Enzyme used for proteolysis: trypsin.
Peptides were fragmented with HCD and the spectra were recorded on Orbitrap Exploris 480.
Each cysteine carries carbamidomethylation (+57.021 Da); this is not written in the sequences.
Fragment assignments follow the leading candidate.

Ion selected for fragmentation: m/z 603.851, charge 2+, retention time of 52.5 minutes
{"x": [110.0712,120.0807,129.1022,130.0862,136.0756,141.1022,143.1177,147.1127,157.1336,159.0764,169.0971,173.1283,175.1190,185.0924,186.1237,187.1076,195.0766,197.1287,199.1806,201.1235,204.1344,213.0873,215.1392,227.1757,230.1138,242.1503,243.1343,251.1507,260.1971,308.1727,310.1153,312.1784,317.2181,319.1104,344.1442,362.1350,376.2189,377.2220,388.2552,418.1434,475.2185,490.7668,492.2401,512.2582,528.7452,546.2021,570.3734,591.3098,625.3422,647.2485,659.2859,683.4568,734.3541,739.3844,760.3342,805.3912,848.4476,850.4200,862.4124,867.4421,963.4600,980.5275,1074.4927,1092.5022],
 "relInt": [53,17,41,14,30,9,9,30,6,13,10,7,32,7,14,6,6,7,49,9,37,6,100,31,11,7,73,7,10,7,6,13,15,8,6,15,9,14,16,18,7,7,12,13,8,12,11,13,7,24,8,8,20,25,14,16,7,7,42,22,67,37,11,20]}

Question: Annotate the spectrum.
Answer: y1 +R at 175.1190; y2 +H at 312.1784; y4 +AE at 512.2582; y5 +L at 625.3422; y6 +N at 739.3844; y7 +Q at 867.4421; y8 +L at 980.5275; y8^2 at 490.7668; b2 +II at 227.1757; y7-NH3 at 850.4200; a2 at 199.1806; imm(H) at 110.0712

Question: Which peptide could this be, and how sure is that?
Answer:
1. IILQNLAEHR (confidence 0.99)

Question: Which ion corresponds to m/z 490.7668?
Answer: You are looking at y8^2 at m/z 490.7668, which corresponds to the last 8 residues (LQNLAEHR), charge 2+.